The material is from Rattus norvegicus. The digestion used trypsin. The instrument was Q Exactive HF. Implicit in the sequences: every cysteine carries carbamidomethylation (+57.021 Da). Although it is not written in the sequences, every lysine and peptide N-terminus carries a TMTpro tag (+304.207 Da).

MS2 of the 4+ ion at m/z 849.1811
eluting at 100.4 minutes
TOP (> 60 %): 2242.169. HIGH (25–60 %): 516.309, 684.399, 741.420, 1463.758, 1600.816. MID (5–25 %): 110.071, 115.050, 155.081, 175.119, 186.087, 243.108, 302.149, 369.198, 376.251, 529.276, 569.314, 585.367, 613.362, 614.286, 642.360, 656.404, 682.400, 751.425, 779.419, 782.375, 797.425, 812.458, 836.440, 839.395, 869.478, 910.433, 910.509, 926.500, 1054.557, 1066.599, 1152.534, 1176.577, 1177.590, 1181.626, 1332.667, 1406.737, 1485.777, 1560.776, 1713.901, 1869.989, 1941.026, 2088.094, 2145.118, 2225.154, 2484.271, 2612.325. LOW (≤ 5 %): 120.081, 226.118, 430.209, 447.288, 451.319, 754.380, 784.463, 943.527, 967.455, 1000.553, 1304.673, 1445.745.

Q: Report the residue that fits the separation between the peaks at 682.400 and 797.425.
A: Subtraction gives 115.025, which matches the residue mass of aspartate (D) (115.027).

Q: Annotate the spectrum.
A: {"y1": 175.12, "y3": 369.20, "y5": 569.31, "y6": 682.40, "y7": 797.43, "y8": 910.51, "y10": 1066.60, "y11": 1181.63, "y13": 1406.74, "y14": 1463.76, "y15": 1600.82, "y16": 1713.90, "y18": 1869.99, "y19": 1941.03, "y20": 2088.09, "y21": 2145.12, "y22": 2242.17, "y25": 2484.27, "y27": 2612.33, "b1": 376.25, "b2": 447.29, "b3": 614.29, "b5": 782.38, "b6": 839.40, "b7": 910.43, "b8": 967.46, "b10": 1152.53, "y7-H2O": 779.42, "y14-H2O": 1445.75, "y22-NH3": 2225.15, "b3-H3PO4": 516.31, "b4-H3PO4": 613.36, "b5-H3PO4": 684.40, "b6-H3PO4": 741.42, "b7-H3PO4": 812.46, "b8-H3PO4": 869.48, "b9-H3PO4": 926.50, "b10-H3PO4": 1054.56, "a5": 754.38, "internal GG": 115.05, "internal PG": 155.08, "internal GQ": 186.09, "internal QP": 226.12, "internal GGQ": 243.11, "internal PGF": 302.15, "internal QPGF": 430.21, "internal PGFAGV": 529.28, "imm H": 110.07, "imm F": 120.08}

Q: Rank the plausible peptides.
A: AAS(+79.97)PAGAGGQPGFAGVLHGPQDGVIDLTVGHR - 99%